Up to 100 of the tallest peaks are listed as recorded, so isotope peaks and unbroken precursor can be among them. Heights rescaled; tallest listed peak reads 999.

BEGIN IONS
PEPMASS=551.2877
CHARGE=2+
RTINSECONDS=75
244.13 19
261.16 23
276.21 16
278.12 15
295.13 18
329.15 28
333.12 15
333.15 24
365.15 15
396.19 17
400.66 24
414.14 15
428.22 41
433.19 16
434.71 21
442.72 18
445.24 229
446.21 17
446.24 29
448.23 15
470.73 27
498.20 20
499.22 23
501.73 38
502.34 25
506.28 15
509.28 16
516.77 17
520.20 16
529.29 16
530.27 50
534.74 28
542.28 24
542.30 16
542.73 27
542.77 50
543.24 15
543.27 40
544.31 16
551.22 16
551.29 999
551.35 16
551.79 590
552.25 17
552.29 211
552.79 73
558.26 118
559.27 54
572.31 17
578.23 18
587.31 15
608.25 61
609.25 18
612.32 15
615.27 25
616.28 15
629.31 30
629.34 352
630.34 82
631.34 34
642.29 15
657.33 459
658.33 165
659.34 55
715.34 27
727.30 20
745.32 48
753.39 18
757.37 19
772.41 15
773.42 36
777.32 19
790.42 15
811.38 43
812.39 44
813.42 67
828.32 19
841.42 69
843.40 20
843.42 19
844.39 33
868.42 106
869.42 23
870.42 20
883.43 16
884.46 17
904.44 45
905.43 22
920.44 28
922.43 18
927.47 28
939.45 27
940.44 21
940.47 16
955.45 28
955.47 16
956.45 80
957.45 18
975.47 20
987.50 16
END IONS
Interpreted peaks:
y2-NH3 244.13
y2 261.16
b3 329.15
y4-NH3 428.22
y4 445.24
y4 13C 446.24
a5 530.27
prec-H2O²⁺ 542.28
prec-NH3²⁺ 542.77
prec-NH3²⁺ 13C 543.27
y5 544.31
prec²⁺ 551.29
prec²⁺ 13C 551.79
prec²⁺ 13C2 552.29
prec²⁺ 13C3 552.79
b5 558.26
b5 13C 559.27
a6 629.34
a6 13C 630.34
a6 13C2 631.34
b6 657.33
b6 13C 658.33
b6 13C2 659.34
y7 773.42
a8 813.42
b8 841.42
y9-H2O 927.47
b9 955.45
Top hit: RGDTQVPSNK (confidence 0.98)
Modifications: none | Molecular formula: C44H76N16O17 | Monoisotopic mass: 1100.5574 Da | Backbone bonds with an ion: 5 of 9 | Order taken from the database: R1-D3, T4-Q5, P7-S8

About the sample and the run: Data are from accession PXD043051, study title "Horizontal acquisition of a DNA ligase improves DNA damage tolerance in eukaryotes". The sample analysed here came from Adineta vaga. Conditions of this sample: material: whole animal soluble protein extract. The digestion used trypsin. Mass spectrometer: timsTOF Pro.